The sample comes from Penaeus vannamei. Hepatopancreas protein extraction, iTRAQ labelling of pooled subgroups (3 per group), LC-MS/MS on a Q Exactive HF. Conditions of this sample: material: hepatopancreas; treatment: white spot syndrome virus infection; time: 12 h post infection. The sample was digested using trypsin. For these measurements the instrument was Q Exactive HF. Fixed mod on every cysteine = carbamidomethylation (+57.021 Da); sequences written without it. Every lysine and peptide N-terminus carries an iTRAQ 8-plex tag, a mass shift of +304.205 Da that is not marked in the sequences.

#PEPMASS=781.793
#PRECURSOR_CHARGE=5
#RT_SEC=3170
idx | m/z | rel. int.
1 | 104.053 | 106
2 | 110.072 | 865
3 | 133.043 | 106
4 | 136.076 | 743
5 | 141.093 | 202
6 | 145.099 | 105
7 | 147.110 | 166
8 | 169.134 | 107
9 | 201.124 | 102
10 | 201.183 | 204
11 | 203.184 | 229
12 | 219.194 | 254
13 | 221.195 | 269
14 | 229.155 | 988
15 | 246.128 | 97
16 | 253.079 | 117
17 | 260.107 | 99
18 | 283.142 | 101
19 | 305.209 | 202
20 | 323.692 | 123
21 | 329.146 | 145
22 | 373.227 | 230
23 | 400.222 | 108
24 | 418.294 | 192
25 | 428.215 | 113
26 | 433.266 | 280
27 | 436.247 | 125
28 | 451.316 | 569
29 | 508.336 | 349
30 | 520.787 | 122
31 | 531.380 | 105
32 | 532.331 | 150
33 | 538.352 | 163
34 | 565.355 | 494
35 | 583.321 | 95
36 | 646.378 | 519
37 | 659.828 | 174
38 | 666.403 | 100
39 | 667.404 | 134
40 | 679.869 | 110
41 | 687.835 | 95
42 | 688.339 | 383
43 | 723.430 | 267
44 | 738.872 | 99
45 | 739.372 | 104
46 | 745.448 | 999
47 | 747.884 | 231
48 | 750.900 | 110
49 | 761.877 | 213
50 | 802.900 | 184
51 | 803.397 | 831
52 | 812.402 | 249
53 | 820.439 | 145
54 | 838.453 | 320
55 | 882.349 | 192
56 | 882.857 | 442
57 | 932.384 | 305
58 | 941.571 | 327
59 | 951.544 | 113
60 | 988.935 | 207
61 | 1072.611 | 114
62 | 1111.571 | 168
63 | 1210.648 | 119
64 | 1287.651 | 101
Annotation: 745.448 is b4, 136.076 is imm(Y), 451.316 is y1, 646.378 is b3, 565.355 is y3, 508.336 is y2, 941.571 is b6, 838.453 is y6, 433.266 is b1, 723.430 is y5, 305.209 is tag ion, 1111.571 is y8, 532.331 is b2, 329.146 is internal VGDG, 820.439 is y6-H2O, 1210.648 is y9, 1072.611 is b7, 951.544 is y7, 104.053 is imm(M), 133.043 is imm(C(cam)), 666.403 is y4
ID: QVNVPVMTNADCDSVYGIVGDGVVCIDGTGGK (confidence 0.90)
Mods: only the fixed ones; Chemical formula: C151[13C]14H270N44[15N]2O56S3; Backbone bonds with an ion: 15 of 31; Source protein: Chymotrypsin BI (Q00871); Species: Penaeus vannamei; Residues the ladder does not order: P5-V6, T8-V23